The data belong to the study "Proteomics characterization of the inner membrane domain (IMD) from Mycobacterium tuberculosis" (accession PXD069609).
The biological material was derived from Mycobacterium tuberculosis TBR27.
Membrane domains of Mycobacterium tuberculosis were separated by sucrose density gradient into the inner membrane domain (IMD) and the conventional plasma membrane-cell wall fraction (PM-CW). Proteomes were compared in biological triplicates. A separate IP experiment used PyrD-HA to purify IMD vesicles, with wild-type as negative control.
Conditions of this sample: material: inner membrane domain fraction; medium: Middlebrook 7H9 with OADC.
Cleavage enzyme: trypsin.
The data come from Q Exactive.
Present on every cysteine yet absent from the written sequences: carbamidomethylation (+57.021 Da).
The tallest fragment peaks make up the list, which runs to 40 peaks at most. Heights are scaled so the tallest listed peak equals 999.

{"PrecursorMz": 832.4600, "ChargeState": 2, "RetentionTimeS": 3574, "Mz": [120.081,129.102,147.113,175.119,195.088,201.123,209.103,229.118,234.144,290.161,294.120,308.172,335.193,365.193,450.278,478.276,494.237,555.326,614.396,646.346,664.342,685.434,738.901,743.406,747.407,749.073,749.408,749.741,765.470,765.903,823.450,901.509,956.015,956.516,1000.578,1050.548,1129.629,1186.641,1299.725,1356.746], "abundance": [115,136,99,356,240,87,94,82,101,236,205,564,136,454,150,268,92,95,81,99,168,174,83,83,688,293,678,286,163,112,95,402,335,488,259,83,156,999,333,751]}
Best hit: VAHGIGEVSEAALALAR
Conf.: 0.99
Mods: none
Elemental formula: C72H122N22O23
Precursor neutral mass: 1662.905 Da
Labelled peaks: 175.119 [y1] | 195.088 [internal-HG] | 201.123 [internal-EV-CO] | 209.103 [internal-AH] | 229.118 [internal-EV] | 290.161 [b3-H2O] | 308.172 [b3] | 365.193 [b4] | 450.278 [a5] | 478.276 [b5] | 614.396 [y6] | 664.342 [b7] | 685.434 [y7] | 738.901 [y15-NH3²⁺] | 747.407 [y15²⁺] | 823.450 [precursor-H2O²⁺] | 901.509 [y9] | 1000.578 [y10] | 1129.629 [y11] | 1186.641 [y12] | 1299.725 [y13] | 1356.746 [y14]